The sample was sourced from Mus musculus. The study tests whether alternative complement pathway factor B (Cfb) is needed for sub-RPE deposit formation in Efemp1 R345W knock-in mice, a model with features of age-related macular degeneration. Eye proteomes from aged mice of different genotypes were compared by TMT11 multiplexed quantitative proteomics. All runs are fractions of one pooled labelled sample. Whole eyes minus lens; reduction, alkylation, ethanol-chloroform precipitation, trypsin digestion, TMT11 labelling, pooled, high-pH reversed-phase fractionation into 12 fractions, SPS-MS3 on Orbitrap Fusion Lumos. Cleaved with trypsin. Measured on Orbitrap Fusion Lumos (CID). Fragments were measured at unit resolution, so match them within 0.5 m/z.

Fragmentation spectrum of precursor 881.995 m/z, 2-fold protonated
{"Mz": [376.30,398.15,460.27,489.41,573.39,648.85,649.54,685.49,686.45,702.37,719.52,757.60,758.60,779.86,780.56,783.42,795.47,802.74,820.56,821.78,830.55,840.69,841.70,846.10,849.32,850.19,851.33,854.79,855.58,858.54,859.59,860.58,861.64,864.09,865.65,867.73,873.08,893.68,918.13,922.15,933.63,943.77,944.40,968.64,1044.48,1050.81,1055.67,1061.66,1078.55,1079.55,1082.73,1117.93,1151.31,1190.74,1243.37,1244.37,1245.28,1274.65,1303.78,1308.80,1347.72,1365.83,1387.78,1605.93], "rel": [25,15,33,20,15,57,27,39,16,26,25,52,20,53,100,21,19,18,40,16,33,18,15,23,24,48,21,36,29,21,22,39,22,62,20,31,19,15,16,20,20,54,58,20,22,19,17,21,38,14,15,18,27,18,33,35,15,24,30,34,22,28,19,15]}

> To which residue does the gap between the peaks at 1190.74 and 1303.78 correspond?
The residue matching the gap of 113.04 is leucine or isoleucine (L/I), residue mass 113.08.

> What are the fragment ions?
376.30,y1 +K[TMT6plex]
489.41,y2 +I
719.52,y4 +TE
820.56,y5 +T
933.63,y6 +L
1061.66,y7 +Q
1190.74,y8 +E
1303.78,y9 +L
460.27,b2 +[TMT6plex]-DD
573.39,b3 +L
702.37,b4 +E
830.55,b5 +Q
1044.48,b7 +LT
1274.65,b9 +TE
1387.78,b10 +I
873.08,parent-H2O^2

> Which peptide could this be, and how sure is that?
{"[TMT6plex]-DDLEQLTTEIK[TMT6plex]": 0.99}

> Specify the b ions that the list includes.
b2, b3, b4, b5, b7, b9 and b10.